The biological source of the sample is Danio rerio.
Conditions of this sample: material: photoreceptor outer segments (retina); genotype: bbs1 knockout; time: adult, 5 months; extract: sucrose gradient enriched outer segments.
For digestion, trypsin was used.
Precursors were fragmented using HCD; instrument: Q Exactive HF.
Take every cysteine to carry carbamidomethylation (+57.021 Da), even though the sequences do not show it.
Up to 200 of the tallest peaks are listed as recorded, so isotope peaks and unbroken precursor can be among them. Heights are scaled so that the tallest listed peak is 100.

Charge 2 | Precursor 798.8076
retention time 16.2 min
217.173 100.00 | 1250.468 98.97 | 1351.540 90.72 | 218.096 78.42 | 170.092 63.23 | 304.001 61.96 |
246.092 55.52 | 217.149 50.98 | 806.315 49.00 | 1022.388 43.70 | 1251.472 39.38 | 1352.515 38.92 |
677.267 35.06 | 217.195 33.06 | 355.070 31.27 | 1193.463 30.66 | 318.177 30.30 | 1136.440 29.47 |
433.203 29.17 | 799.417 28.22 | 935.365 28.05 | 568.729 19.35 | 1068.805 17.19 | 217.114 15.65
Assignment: NMTGGNSEEDEDGGGK
Confidence: very strong, 99%
Modifications: none
Elemental formula: C59H93N19O31S
Calculated mass: 1595.6006 Da
Precursor mass error: +0.1 ppm
Share of listed intensity explained: 60%
Backbone bonds with an ion: 10 of 15
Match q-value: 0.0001
Protein match: Complexin-4c (cplx4c, D2K293)
Species: Danio rerio
Residues whose order the peaks leave open: N1-M2, D10-E11, G13-K16
Peak labels:
1250.468 y13
1351.540 y14
218.096 a2
246.092 b2
806.315 y8
1022.388 y10
1251.472 y13 iso1
677.267 y7
1193.463 y12
318.177 y4
1136.440 y11
433.203 y5
935.365 y9
568.729 y11^2+